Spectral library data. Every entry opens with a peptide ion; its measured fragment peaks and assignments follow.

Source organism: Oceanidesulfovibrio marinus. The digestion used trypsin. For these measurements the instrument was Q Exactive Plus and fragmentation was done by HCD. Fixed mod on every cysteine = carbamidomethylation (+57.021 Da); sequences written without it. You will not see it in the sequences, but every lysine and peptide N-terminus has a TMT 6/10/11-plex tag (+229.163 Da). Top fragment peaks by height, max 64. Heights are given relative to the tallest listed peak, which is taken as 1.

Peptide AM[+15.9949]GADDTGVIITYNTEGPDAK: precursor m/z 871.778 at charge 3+
136.075/0.19 imm(Y)
197.128/0.05 internal IT-18
198.087/0.05 internal NT-18
199.180/0.06 internal II-28
215.139/0.10 internal IT
216.097/0.14 internal NT
227.175/0.06 internal II
230.170/0.16 whole tag
237.123/0.08 internal TY-28
248.180/0.05
265.117/0.07 internal TY
278.113/0.07 internal YN
310.212/0.27 internal IIT-18
328.222/0.08 internal IIT
330.199/0.09 y4(2+)
358.710/0.04 y5(2+)
361.150/0.05 internal TYN-18
376.275/0.40 y1
379.161/0.12 internal TYN
445.199/0.08
447.312/0.62 y2
454.204/0.07
462.197/0.04
464.751/0.04 y7-18(2+)
473.710/0.35
480.208/0.05 internal TYNT
482.715/0.17
518.252/0.05
522.267/0.04 y8-17(2+)
532.249/0.43
562.339/0.06 y3
576.301/0.04 b4
588.791/0.22
659.392/0.60 y4
686.852/0.05
691.327/0.07 b5
695.857/0.09
716.413/1.00 y5
785.952/0.07
806.355/0.08 b6
817.952/0.08
822.491/0.04
827.444/0.09 y6-18
845.455/0.27 y6
907.402/0.07 b7
946.504/0.22 y7
964.423/0.51 b8
999.495/0.10 b9-64
1035.497/0.05 a9
1042.537/0.07 y8-18
1043.524/0.12 y8-17
1060.546/0.27 y8
1063.491/0.81 b9
1112.576/0.08 b10-64
1176.576/0.33 b10
1206.585/0.06 y9-17
1223.610/0.15 y9
1225.652/0.06
1289.658/0.19 b11
1306.649/0.04 y10-18
1307.636/0.07 y10-17
1324.657/0.11 y10
1372.695/0.06 b12-18
1390.707/0.05 b12
Match confidence: 99%